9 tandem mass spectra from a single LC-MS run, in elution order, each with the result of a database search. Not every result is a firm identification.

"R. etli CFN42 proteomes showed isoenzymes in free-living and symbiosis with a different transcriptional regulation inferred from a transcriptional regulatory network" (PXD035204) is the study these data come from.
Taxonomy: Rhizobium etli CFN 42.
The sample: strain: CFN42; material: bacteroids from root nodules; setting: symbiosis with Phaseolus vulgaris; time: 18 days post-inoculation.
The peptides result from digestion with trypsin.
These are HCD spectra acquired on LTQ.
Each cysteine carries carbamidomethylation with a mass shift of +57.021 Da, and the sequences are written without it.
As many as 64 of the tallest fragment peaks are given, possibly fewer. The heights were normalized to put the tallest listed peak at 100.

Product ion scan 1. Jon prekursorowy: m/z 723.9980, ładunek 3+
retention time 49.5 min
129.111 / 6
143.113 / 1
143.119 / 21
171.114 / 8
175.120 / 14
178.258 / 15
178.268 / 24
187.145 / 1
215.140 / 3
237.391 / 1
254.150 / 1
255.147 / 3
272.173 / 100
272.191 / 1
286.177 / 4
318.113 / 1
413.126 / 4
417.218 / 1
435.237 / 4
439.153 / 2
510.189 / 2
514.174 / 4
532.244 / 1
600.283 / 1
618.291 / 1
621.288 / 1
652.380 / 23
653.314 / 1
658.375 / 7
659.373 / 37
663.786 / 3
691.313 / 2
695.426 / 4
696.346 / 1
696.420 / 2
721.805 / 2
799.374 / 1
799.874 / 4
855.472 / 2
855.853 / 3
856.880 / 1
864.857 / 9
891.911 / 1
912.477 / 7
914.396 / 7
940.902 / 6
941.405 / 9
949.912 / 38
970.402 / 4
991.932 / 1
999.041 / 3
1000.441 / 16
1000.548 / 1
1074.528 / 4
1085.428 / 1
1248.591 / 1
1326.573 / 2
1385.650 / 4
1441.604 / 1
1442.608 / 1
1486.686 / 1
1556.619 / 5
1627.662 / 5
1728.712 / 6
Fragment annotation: {"y1": 175.12, "y2": 272.17, "y9²⁺": 621.29, "y12²⁺": 799.37, "y13²⁺": 856.88, "y14²⁺": 914.40, "y16²⁺": 1000.44, "b2": 171.11, "b11": 1248.59, "b12": 1385.65, "b13": 1486.69, "b16²⁺": 949.91, "y2-NH3": 255.15, "y16-NH3²⁺": 991.93, "b3-H2O": 254.15, "b16-H2O²⁺": 940.90, "b16-NH3²⁺": 941.41, "a2": 143.12, "int(HCD)": 413.13, "int(THCD)": 514.17}
Ranked matches:
* AVTADDLQDRYHTHCDPR | confident
Modifications: only the fixed ones; Taxon: Rhizobium etli

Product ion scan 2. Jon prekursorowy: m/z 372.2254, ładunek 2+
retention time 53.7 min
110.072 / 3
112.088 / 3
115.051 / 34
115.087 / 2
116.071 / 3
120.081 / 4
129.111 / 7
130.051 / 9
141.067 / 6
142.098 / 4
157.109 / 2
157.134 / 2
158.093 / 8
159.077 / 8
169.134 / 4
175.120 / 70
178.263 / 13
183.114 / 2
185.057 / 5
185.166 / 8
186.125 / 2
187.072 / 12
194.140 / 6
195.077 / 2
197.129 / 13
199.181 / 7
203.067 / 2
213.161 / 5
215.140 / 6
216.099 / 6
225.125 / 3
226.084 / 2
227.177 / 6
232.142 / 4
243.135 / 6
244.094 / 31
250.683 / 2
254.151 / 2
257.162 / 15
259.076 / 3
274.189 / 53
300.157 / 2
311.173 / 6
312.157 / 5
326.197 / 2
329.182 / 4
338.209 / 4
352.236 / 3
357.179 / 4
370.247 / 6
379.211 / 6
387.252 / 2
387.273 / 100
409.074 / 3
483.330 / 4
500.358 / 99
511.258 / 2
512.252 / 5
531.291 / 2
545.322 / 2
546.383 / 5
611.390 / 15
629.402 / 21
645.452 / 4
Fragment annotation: {"y1": 175.12, "y2": 274.19, "y3": 387.27, "y4": 500.36, "y4²⁺": 250.68, "y5": 629.40, "b2": 115.05, "b3": 244.09, "b4": 357.18, "y1-H2O": 157.11, "y1-NH3": 158.09, "y2-NH3": 257.16, "y3-NH3": 370.25, "y4-NH3": 483.33, "y5-H2O": 611.39, "b3-H2O": 226.08, "a3": 216.10, "a4": 329.18, "int(GE-CO)": 159.08, "int(LV-CO)": 185.17, "int(GE)": 187.07, "int(LL-CO)": 199.18, "int(LV)": 213.16, "int(EL-CO)": 215.14, "int(EL-H2O)": 225.13, "int(LL)": 227.18, "int(EL)": 243.14, "int(GEL)": 300.16, "R-NH3 immonium": 112.09}
Ranked matches:
* GGELLVR | likely

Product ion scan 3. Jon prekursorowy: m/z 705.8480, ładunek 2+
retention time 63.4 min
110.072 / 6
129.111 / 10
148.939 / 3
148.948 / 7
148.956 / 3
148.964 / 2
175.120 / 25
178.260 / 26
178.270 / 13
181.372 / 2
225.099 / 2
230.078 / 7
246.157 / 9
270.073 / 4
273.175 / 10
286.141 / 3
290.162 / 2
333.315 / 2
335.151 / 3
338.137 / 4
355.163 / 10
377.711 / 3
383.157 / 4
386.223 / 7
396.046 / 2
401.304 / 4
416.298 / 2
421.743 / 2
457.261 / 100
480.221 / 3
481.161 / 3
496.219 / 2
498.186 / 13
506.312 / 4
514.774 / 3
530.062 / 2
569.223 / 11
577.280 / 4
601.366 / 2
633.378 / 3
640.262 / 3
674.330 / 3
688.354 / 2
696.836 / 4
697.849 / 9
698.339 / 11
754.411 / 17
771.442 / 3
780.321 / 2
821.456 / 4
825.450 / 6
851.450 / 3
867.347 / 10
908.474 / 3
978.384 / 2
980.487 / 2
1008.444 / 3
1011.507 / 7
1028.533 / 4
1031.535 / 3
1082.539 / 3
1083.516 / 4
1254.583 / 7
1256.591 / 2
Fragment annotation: nothing assigned
Ranked matches: unidentified

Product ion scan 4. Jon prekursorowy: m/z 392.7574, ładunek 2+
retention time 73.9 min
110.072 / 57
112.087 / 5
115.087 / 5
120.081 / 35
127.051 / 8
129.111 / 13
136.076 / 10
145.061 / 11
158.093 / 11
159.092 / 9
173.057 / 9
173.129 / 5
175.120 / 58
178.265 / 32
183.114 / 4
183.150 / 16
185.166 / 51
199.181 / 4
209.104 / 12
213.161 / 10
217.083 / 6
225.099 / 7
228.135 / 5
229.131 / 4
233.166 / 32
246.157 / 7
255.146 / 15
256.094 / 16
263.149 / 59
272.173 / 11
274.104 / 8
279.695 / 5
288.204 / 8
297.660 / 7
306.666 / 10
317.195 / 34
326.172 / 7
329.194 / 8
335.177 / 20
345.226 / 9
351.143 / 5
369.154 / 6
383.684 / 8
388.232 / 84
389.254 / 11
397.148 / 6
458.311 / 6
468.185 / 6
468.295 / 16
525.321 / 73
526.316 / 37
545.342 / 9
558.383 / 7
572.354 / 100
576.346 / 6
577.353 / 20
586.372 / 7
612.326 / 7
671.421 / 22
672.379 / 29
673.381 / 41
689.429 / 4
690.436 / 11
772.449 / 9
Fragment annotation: {"y1": 175.12, "y2": 288.20, "y4": 458.31, "y5": 572.35, "y6": 671.42, "b2": 213.16, "y1-NH3": 158.09, "a2": 185.17, "R-NH3 immonium": 112.09}
Ranked matches:
* LVNAVLR | likely
* LVQVVAR | unlikely

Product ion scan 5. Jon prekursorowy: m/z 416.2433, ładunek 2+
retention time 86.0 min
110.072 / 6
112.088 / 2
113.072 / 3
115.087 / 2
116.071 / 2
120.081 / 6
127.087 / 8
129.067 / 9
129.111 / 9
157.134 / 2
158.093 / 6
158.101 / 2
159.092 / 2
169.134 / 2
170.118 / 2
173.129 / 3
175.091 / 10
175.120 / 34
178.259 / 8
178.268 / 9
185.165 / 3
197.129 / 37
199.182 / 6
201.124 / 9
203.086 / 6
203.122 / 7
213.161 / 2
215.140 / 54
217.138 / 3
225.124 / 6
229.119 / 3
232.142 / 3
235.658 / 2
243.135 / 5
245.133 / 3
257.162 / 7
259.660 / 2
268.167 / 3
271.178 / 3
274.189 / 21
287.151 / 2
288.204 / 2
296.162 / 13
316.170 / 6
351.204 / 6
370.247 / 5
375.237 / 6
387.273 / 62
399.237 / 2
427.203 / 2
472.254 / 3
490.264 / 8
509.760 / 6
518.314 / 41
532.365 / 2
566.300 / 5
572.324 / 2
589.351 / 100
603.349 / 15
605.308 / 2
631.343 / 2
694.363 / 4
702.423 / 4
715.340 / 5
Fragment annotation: {"y1": 175.12, "y2": 274.19, "y3": 387.27, "y4": 518.31, "y4²⁺": 259.66, "y5": 589.35, "b2": 243.14, "y1-NH3": 158.09, "y2-NH3": 257.16, "y3-NH3": 370.25, "y5-NH3": 572.32, "b2-H2O": 225.12, "b3-H2O": 296.16, "b4-H2O": 427.20, "a2": 215.14, "int(AM-CO)": 175.09, "int(LV-CO)": 185.17, "int(AM)": 203.09, "int(LV)": 213.16, "int(ML-CO)": 217.14, "int(ML)": 245.13, "int(IAM)": 316.17, "R-NH3 immonium": 112.09}
Ranked matches:
* EIAMLVR | probable
Modifications: none

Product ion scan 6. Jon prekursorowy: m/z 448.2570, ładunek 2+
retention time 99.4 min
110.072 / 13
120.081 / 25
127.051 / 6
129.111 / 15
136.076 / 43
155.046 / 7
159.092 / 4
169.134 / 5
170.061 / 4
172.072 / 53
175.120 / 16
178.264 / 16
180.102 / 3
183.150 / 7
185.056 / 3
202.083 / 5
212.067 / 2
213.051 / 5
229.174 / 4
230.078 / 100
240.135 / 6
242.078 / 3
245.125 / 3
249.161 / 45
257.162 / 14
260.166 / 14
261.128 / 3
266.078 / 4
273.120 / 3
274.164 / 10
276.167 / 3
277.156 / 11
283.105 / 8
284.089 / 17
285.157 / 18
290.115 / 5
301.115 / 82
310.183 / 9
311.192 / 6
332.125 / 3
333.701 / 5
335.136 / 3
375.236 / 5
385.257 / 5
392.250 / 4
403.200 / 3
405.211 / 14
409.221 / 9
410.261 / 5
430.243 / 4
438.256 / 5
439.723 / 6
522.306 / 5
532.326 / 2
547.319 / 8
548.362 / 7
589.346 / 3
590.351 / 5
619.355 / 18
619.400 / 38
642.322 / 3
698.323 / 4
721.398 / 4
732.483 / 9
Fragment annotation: {"y1": 175.12, "y3": 409.22, "y4": 522.31, "y5": 619.36, "y5²⁺": 310.18, "b2": 277.16, "b6": 721.40, "y2-NH3": 245.13, "a2": 249.16, "F immonium": 120.08, "Y immonium": 136.08}
Ranked matches:
* IYPIFSR | unlikely

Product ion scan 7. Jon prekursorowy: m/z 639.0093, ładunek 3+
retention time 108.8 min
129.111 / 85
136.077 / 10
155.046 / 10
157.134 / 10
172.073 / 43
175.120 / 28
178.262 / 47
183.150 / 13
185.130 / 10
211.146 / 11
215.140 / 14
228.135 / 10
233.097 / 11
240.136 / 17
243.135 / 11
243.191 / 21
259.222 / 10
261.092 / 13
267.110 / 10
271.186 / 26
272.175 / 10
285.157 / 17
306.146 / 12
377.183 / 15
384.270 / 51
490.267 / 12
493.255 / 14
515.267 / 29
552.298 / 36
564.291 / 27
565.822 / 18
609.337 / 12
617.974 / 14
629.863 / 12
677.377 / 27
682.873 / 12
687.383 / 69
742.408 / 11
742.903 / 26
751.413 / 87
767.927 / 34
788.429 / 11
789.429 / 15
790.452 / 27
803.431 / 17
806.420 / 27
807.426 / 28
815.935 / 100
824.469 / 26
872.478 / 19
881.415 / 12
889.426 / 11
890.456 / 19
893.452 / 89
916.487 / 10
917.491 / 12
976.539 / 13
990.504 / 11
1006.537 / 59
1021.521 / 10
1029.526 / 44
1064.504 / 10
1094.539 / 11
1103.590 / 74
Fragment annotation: {"y1": 175.12, "y2": 272.18, "y9²⁺": 565.82, "y10²⁺": 609.34, "y12²⁺": 687.38, "y13²⁺": 751.41, "y14²⁺": 815.94, "y15²⁺": 872.48, "b2": 172.07, "b3": 285.16, "y13-H2O²⁺": 742.41, "y13-NH3²⁺": 742.90, "y14-NH3²⁺": 807.43, "b2-NH3": 155.05, "Y immonium": 136.08}
Ranked matches:
* GNIEQVGSPLELYSRPR | confident
Modifications: none; Taxon: Rhizobium etli

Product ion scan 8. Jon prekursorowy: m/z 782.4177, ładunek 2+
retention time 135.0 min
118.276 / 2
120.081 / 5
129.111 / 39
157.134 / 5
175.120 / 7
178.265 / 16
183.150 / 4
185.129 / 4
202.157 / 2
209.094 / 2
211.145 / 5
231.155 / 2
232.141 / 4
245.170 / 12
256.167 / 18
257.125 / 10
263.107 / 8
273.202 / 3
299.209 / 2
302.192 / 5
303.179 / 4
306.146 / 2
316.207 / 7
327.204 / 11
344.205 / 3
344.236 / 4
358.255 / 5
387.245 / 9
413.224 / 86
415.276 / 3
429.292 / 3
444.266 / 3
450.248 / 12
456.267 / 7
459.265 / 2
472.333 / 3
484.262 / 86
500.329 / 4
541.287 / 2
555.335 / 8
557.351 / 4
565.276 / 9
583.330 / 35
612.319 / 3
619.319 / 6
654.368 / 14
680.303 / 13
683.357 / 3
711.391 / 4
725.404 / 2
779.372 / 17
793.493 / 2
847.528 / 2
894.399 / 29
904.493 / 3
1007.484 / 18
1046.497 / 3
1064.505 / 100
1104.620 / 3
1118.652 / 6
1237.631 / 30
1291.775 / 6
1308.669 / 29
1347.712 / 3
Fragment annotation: nothing assigned
Ranked matches: not identified

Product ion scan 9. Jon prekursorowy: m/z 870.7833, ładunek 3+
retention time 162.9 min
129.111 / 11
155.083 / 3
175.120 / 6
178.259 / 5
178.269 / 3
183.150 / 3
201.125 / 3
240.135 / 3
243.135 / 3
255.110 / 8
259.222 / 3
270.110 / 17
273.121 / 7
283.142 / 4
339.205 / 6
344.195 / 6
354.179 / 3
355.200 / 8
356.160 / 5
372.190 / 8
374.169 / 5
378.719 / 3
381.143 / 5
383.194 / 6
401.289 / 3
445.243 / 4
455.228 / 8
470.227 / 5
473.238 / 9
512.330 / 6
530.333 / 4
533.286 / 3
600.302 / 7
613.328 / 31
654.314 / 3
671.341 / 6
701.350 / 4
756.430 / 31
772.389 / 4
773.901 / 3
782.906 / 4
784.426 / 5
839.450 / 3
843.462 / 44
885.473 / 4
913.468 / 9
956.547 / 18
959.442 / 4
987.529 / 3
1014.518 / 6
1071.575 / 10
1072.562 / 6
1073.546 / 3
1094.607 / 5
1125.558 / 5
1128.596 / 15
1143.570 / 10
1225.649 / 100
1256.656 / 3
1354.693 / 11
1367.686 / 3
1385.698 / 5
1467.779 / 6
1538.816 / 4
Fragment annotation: {"y1": 175.12, "y3": 401.29, "y4": 530.33, "y6": 756.43, "y6²⁺": 378.72, "y7": 843.46, "y8": 956.55, "y9": 1071.58, "y10": 1128.60, "y11": 1225.65, "y11²⁺": 613.33, "y12": 1354.69, "y13": 1467.78, "y14": 1538.82, "b4": 273.12, "b5": 372.19, "b6": 473.24, "b11": 959.44, "b13": 1143.57, "b14": 1256.66, "b15": 1385.70, "b4-H2O": 255.11, "b5-H2O": 354.18, "b6-H2O": 455.23, "b13-H2O": 1125.56, "b15-H2O": 1367.69, "a5": 344.20, "a6": 445.24, "int(PG)": 155.08, "int(VT)": 201.13, "int(LE)": 243.14, "int(PGD)": 270.11, "int(PGDI)": 383.19, "int(PGDIS)": 470.23, "int(PSSTNL)": 600.30}
Ranked matches:
* GGSAVTPSSTNLALEPGDISPEELIR | confident
Modifications: none; Taxon: Rhizobium etli